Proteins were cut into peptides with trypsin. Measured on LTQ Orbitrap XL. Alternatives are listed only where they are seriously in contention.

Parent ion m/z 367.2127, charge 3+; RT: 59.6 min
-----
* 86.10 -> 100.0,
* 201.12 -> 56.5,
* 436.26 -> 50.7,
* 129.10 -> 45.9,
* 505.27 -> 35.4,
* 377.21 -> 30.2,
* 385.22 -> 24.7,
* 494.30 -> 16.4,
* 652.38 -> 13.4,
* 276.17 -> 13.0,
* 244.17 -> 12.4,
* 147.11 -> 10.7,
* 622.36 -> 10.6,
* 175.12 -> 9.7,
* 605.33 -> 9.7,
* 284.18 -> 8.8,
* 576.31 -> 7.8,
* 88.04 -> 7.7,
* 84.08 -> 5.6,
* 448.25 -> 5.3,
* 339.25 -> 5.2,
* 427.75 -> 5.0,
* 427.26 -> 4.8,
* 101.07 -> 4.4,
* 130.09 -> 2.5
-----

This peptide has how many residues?
Residue count: 10.

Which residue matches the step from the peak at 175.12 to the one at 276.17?
A residue mass of 101.05, that of threonine (T), matches the observed gap of 101.05.

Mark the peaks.
175.12 (y1 +R), 276.17 (y2 +T), 377.21 (y3 +T), 448.25 (y4 +A), 505.27 (y5 +G), 436.26 (y8++ +RPL), 385.22 (b3 +DIR), 652.38 (b6 +PLG), 427.26 (y8-H2O++), 88.04 (a1), 201.12 (a2), 86.10 (immonium L/I)

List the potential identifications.
DIRPLGATTR
Est. probability: 0.99

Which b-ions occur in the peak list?
b3 and b6.